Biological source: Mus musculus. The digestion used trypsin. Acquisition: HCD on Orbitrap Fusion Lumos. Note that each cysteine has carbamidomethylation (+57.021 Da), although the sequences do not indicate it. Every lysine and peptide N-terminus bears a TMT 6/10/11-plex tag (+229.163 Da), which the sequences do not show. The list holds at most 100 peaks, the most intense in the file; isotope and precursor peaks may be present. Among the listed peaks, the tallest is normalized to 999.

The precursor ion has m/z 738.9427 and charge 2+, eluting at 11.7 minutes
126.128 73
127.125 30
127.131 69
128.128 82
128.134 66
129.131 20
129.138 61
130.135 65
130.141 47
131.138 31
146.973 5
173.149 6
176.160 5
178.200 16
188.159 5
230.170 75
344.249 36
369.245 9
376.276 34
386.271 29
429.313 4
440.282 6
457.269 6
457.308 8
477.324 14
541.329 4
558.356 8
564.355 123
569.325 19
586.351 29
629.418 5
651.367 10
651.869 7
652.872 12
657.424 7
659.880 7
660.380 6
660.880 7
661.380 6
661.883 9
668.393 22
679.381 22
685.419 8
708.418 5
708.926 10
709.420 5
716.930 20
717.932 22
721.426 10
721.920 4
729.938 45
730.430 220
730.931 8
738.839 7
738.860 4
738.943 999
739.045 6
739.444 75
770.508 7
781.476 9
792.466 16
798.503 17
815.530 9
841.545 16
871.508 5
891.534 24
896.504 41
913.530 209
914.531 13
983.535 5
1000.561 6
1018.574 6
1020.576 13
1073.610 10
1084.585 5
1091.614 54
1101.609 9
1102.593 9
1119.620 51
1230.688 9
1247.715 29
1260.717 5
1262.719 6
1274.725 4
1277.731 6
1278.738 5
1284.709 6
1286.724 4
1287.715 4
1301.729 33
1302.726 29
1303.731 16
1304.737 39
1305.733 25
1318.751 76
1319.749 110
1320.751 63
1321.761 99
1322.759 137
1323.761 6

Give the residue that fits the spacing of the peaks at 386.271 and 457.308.
Difference 71.037, in line with alanine (A) (residue mass 71.037).

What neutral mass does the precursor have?
1475.871 Da, obtained as 2 × (m/z − 1.00728).

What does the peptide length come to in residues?
The peptide is 9 residues long.

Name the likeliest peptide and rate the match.
RAEVLDSTK
Match confidence: 99%

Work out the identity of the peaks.
m/z 376.276: y1
m/z 477.324: y2
m/z 564.355: y3
m/z 679.381: y4
m/z 792.466: y5
m/z 891.534: y6
m/z 1020.576: y7
m/z 1091.614: y8
m/z 386.271: b1
m/z 457.308: b2
m/z 586.351: b3
m/z 685.419: b4
m/z 798.503: b5
m/z 913.530: b6
m/z 457.269: b6^2+
m/z 1000.561: b7
m/z 1101.609: b8
m/z 1073.610: y8-18
m/z 440.282: b2-17
m/z 569.325: b3-17
m/z 668.393: b4-17
m/z 781.476: b5-17
m/z 896.504: b6-17
m/z 983.535: b7-17
m/z 1084.585: b8-17
m/z 429.313: a2
m/z 558.356: a3
m/z 657.424: a4
m/z 770.508: a5
m/z 729.938: p-18^2+
m/z 730.430: p-17^2+
m/z 738.943: p^2+
m/z 230.170: whole tag
m/z 126.128: reporter ion
m/z 127.125: reporter ion
m/z 127.131: reporter ion
m/z 128.128: reporter ion
m/z 128.134: reporter ion
m/z 129.131: reporter ion
m/z 129.138: reporter ion
m/z 130.135: reporter ion
m/z 130.141: reporter ion
m/z 131.138: reporter ion
m/z 730.931: p-17^2+ iso1
m/z 739.444: p^2+ iso1
m/z 914.531: b6 iso1

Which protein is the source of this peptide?
Cytochrome b-c1 complex subunit Rieske, mitochondrial (Uqcrfs1, Q9CR68), residues 93 to 101.